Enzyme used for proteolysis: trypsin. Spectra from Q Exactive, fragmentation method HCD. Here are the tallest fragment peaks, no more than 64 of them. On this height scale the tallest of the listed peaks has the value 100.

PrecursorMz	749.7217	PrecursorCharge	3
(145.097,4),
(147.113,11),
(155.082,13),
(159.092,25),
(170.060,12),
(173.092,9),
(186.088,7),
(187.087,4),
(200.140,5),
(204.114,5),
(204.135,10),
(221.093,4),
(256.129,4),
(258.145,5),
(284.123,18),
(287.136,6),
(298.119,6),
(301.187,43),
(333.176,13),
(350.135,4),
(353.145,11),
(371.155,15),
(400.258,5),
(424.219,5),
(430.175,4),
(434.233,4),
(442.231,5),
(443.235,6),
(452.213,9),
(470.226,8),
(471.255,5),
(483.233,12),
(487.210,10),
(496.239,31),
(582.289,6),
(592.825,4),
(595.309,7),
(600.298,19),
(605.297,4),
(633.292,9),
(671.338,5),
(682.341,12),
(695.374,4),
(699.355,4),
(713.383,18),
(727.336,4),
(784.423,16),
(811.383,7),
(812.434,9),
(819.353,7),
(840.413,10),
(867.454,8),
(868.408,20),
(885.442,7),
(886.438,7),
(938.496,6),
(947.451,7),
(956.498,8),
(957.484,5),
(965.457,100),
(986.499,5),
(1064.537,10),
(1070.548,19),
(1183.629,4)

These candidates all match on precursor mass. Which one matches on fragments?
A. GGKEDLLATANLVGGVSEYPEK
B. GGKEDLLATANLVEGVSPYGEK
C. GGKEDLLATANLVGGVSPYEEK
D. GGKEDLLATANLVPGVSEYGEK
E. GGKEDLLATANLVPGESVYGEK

Answer: E (GGKEDLLATANLVPGESVYGEK).

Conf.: 0.99
Peak assignments:
y9 965.457
y4 496.239
y8 868.408
b11 1070.548
b6 600.298
internal PGE 284.123
b7 713.383
b8 784.423
internal PGES 371.155
y3 333.176
internal PG 155.082
y6 682.341
y9++ 483.233
y1 147.113
b5 487.210
y10 1064.537
internal PGESVY 633.292
internal AT 173.092
b10 956.498
b9-H2O 867.454
internal PGESV 470.226
internal AN 186.088
y5 595.309
y9-H2O 947.451
y7 811.383
internal TAN 287.136
b9++ 443.235
b6-H2O 582.289
y18++ 938.496
b20++ 986.499
y2-H2O 258.145
internal AT-CO 145.097
b9-H2O++ 434.233
internal YGE 350.135
b12 1183.629
internal YG 221.093
b7-H2O 695.374